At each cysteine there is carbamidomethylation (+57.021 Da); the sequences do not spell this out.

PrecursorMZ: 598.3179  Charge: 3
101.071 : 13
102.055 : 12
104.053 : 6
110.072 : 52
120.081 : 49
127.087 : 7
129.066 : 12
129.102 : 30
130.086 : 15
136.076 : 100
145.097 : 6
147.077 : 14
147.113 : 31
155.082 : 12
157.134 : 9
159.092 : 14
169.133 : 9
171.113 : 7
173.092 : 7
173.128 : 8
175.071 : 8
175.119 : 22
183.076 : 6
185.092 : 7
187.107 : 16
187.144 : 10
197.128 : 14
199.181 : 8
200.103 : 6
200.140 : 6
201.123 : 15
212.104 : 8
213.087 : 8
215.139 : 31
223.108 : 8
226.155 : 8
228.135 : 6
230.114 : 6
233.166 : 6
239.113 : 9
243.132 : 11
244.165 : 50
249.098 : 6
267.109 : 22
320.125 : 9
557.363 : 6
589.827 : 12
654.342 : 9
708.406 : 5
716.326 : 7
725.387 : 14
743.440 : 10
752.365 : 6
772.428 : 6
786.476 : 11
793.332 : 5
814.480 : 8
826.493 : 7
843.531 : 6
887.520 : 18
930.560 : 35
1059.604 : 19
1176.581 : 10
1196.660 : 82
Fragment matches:
101.071 → immonium Q
129.102 → y1-18
130.086 → y1-17
136.076 → immonium Y
147.077 → a2
147.113 → y1
175.071 → b2
226.155 → y2-18
244.165 → y2
320.125 → b3-18
557.363 → y5
786.476 → y7
793.332 → b8
887.520 → y8
Candidate peptides:
1. SSYSDGPVITTQVTIPK (confidence 90%)
Calculated mass: 1791.9254 Da
Precursor mass error: +3.6 ppm
Explained intensity: 32%
Bonds covered: 7 of 16

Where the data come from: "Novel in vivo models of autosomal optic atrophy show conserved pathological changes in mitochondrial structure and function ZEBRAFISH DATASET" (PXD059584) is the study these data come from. Source organism: Danio rerio. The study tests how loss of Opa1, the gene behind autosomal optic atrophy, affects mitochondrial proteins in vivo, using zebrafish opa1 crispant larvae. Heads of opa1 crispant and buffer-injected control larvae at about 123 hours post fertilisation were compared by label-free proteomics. Sample details: material: larval heads. Peptides were produced with trypsin as the protease. Tandem mass spectra were obtained on Q Exactive. These are deconvoluted peaks, so an ion of higher charge, the precursor included, can appear at its 1+ m/z.